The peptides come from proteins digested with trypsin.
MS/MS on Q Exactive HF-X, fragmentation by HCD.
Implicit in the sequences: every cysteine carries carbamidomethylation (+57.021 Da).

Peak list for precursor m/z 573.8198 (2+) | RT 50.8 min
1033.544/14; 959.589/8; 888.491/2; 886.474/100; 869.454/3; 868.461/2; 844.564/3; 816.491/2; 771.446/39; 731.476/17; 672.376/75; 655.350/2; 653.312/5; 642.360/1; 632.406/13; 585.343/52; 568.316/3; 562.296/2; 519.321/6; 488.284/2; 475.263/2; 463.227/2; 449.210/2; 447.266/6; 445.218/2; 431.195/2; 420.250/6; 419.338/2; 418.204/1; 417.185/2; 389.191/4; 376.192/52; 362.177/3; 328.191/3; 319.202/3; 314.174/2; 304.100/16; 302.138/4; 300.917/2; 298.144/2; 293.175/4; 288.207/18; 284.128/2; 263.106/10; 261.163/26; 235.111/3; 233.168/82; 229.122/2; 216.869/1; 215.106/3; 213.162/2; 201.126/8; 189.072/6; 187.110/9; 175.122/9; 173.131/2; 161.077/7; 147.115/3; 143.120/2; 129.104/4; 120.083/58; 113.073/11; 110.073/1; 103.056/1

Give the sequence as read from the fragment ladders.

Charge 2+ and m/z 573.8198 put the neutral mass of the precursor at 1145.625 Da.

In the y series, reading runs from the C-terminus and begins at water plus a proton (19.018):
y1 175.122: +156.104 = R
y2 288.207: +113.085 = L/I
y4 488.284: +200.077 = maybe A + E; order not shown
y5 585.343: +97.059 = P
y6 672.376: +87.033 = S
y7 771.446: +99.070 = V
y8 886.474: +115.028 = D
y9 1033.544: +147.070 = F
From: last y ion; to: whole peptide (MH+); difference: 113.09 = L/I

Series: b; read from: N-terminus; start: a proton (1.007):
b2 261.163: +260.156 = maybe F + L/I; order not shown
b3 376.192: +115.029 = D
b4 475.263: +99.071 = V
b5 562.296: +87.033 = S

Together the steps give LFDVSP[200.077 Da]LR, with each open stretch written as its mass. L stands for leucine or isoleucine, which have the same mass.

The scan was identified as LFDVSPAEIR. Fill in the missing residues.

AE accounts for the 200.077 gap (calc. 200.080).
The whole peptide comes to 1145.608 Da, against 1145.625 measured.

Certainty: near certain
Fragment assignments: 120.083 is imm(F) | 175.122 is y1 | 187.110 is int. VS | 215.106 is int. DV | 233.168 is a2 | 235.111 is int. FD-CO | 261.163 is b2 | 263.106 is int. FD | 284.128 is int. DVS-H2O | 288.207 is y2 | 293.175 is y5 2+ | 298.144 is int. PAE | 302.138 is int. DVS | 314.174 is int. AEI | 362.177 is int. FDV | 376.192 is b3 | 447.266 is a4 | 449.210 is int. FDVS | 475.263 is b4 | 488.284 is y4 | 562.296 is b5 | 568.316 is y5-NH3 | 585.343 is y5 | 655.350 is y6-NH3 | 672.376 is y6 | 771.446 is y7 | 868.461 is y8-H2O | 869.454 is y8-NH3 | 886.474 is y8 | 1033.544 is y9
Probable co-eluting peptide: GMDIVIVTTAK (2+), giving 147.115 is y1 | 189.072 is b2 | 304.100 is b3 | 319.202 is y3 | 417.185 is b4 | 420.250 is y4 | 519.321 is y5 | 632.406 is y6 | 731.476 is y7 | 844.564 is y8 | 959.589 is y9